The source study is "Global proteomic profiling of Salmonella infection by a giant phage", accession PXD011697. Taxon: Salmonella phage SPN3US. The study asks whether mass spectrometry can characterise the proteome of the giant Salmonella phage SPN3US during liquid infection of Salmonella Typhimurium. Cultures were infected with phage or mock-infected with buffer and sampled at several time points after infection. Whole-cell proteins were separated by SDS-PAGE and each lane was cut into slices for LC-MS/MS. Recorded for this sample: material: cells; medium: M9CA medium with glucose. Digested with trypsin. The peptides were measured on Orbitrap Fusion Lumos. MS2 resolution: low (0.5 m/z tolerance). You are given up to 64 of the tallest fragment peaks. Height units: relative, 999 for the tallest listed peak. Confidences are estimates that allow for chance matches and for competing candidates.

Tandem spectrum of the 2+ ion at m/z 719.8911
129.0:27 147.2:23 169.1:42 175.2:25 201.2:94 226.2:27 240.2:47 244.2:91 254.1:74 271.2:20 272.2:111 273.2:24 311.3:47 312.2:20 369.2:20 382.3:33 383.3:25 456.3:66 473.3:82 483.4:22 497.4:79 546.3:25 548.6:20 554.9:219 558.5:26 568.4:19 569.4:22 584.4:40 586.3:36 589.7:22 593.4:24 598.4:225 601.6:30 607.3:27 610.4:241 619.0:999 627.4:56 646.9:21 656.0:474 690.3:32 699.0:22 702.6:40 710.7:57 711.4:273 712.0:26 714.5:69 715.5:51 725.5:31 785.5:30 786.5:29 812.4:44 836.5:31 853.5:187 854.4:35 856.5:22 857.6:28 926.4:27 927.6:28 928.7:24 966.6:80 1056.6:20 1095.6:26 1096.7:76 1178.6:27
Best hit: SDNRLPENLRPK
Probability correct: 99%
Molecular formula: C60H103N21O20; Theoretical neutral mass: 1437.7688 Da; Precursor error: -0.8 ppm; Backbone bonds with an ion: 7 of 11; Order taken from the database: S1-D2, N3-R4, P6-E7, L9-R10
Annotated peaks:
m/z 147.2: y(1)
m/z 175.2: a(2)
m/z 226.2: y(2)-18
m/z 244.2: y(2)
m/z 382.3: y(3)-18
m/z 456.3: b(4)-17
m/z 473.3: b(4)
m/z 568.4: b(5)-18
m/z 569.4: b(5)-17
m/z 586.3: b(5)
m/z 598.4: b(10)(2+)
m/z 610.4: y(5)-17
m/z 619.0: y(10)(2+)
m/z 627.4: y(5)
m/z 812.4: b(7)
m/z 836.5: y(7)-17
m/z 853.5: y(7)
m/z 854.4: y(7) M+1
m/z 926.4: b(8)
m/z 966.6: y(8)
m/z 1178.6: b(10)-17